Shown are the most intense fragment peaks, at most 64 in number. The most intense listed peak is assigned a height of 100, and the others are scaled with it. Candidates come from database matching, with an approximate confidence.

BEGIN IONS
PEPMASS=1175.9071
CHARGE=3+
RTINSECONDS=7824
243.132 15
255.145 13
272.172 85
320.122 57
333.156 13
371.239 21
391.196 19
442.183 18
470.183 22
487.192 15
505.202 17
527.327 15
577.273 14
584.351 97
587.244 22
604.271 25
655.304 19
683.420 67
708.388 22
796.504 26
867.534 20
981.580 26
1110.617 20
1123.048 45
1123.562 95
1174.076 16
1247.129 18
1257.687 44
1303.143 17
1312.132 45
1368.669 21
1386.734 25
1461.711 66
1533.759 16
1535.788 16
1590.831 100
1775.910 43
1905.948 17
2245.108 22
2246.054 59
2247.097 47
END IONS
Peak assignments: 272.17 (y2 +PR) | 371.24 (y3 +V) | 527.33 (y5 +GV) | 584.35 (y6 +G) | 683.42 (y7 +V) | 796.50 (y8 +I) | 867.53 (y9 +A) | 981.58 (y10 +N) | 1110.62 (y11 +E) | 1257.69 (y12 +F) | 1386.73 (y13 +E) | 1590.83 (y15 +GF) | 1775.91 (y17 +GK) | 1123.56 (y21^2) | 1174.08 (y22^2 +T) | 1312.13 (y24^2 +EF) | 1368.67 (y25^2 +I) | 1461.71 (y26^2 +W) | 333.16 (b3 +GQF) | 505.20 (b5 +GD) | 604.27 (b6 +V) | 255.15 (y2-NH3) | 1303.14 (y24-H2O^2) | 487.19 (b5-H2O) | 587.24 (b6-NH3) | 243.13 (int IE) | 320.12 (int FGD)
Putative peptide: GQFGDVWIEFTPN[+0.9840]EEGKGFEFENAIVGGVVPR (0.80) or something else (0.20)

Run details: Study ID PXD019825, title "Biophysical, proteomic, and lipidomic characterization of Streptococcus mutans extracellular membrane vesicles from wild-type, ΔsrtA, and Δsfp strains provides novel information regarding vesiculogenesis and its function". The analysed material came from Streptococcus mutans serotype C. Sample details: material: cytoplasmic membrane; medium: Terleckyj defined medium; genotype: srtA deletion. The protease here was trypsin. Acquired on Q Exactive HF.